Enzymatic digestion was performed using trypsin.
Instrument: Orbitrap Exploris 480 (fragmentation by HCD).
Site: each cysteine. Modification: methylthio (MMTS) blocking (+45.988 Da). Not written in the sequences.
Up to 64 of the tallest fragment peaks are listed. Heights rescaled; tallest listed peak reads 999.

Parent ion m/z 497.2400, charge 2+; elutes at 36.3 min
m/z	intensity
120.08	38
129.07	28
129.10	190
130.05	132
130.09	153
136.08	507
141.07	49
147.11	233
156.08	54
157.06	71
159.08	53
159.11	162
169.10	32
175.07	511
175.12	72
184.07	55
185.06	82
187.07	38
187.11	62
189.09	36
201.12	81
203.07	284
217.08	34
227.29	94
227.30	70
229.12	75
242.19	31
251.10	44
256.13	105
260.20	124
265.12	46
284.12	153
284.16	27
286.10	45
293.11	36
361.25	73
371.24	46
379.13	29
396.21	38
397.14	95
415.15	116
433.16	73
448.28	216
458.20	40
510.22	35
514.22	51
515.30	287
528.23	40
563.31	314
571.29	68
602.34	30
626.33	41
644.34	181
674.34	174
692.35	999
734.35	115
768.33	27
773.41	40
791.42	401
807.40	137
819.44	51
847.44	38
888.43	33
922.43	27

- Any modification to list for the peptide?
  No, nothing to report.

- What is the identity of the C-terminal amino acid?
  K = lysine.

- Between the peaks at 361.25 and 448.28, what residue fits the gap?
  The peaks are 87.03 apart, matching serine (S) with residue mass 87.03.

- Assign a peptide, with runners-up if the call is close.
  DSVEDSTIK, 99%

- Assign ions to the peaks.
    147.11 y1
  260.20 y2
  361.25 y3
  448.28 y4
  563.31 y5
  692.35 y6
  791.42 y7
  396.21 y7++
  203.07 b2
  129.10 y1-H2O
  130.09 y1-NH3
  242.19 y2-H2O
  674.34 y6-H2O
  773.41 y7-H2O
  185.06 b2-H2O
  284.12 b3-H2O
  175.07 a2
  159.11 SV-CO internal
  169.10 SV-H2O internal
  187.11 SV internal
  189.09 ST internal
  201.12 VE-CO internal
  229.12 VE internal
  433.16 EDST internal